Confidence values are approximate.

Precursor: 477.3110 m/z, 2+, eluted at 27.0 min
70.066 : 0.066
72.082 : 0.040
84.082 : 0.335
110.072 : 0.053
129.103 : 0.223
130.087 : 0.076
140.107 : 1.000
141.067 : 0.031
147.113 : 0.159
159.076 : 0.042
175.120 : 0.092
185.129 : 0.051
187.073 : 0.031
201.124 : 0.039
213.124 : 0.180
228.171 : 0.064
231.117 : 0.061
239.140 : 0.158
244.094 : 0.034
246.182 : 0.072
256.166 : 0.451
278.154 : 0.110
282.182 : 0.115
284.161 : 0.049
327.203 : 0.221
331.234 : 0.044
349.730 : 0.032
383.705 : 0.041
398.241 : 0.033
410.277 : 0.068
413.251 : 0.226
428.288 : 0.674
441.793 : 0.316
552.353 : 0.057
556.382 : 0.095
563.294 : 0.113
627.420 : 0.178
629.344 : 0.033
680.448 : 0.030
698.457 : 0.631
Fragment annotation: y1 147.113 | y2 331.234 | y3 428.288 | y4 556.382 | y5 627.420 | y6 698.457 | y6^2+ 349.730 | y7^2+ 441.793 | b2 256.166 | b3 327.203 | b4 398.241 | y1-18 129.103 | y1-17 130.087 | y3-18 410.277 | b2-17 239.140 | a2 228.171 | PK[Propionyl] internal 282.182 | imm. P 70.066 | imm. K-17 84.082
Matches:
1) AK[Propionyl]AAKPK[Propionyl]K, 90%
Modified residues: propionylation on K2 and propionylation on K7
Calculated mass: 952.6070 Da
Explained intensity: 62%
Backbone bonds with an ion: 7 of 7
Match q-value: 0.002
Stretches of unproven order: none

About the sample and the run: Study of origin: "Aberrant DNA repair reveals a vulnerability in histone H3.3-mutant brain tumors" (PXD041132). In terms of species, the sample is from Homo sapiens. The study asks how pediatric glioma histone H3.3 mutations (K27M, G34R, G34V) affect histone modifications alongside aberrant DNA repair. U2OS cells expressing SNAP-tagged wild-type or mutant H3.3 were extracted, and histone bands were profiled for post-translational modifications by label-free LC-MS/MS, with solvent blanks included. Sample conditions: strain: U2OS; material: cells (histone gel bands from total extract). Digestion: trypsin. MS/MS on Q Exactive HF, fragmentation by HCD.